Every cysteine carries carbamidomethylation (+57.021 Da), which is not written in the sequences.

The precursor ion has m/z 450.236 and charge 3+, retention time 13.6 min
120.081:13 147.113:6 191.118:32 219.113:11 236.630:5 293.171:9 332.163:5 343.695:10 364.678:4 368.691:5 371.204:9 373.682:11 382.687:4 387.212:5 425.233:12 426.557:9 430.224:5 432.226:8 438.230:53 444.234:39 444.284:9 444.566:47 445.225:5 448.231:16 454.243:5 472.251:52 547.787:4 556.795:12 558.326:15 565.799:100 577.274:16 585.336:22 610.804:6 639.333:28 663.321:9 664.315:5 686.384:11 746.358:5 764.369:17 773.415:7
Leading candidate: AFNRSSTLTSHK
P(correct): 99%
Mods: none
Matched intensity: 76%
Bond coverage: 8 of 11
Stretches of unproven order: N3-S5, S10-H11
Annotated peaks: 120.08: imm F; 147.11: y1; 191.12: a2; 219.11: b2; 236.63: y4 2+; 293.17: y5 2+; 332.16: b6 2+; 343.70: y6 2+; 371.20: y3; 373.68: b7-H2O 2+; 382.69: b7 2+; 387.21: y7 2+; 426.56: y11 3+; 430.22: b8-H2O 2+; 444.23: prec-H2O 3+; 444.57: prec-NH3 3+; 454.24: y4-H2O; 472.25: y4; 556.80: y10-H2O 2+; 565.80: y10 2+; 585.34: y5; 639.33: y11 2+; 663.32: b6; 686.38: y6; 746.36: b7-H2O; 764.37: b7; 773.42: y7

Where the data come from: Sample details: run type: standard. Fragmentation technique: HCD. Sample: chemically synthesised peptides.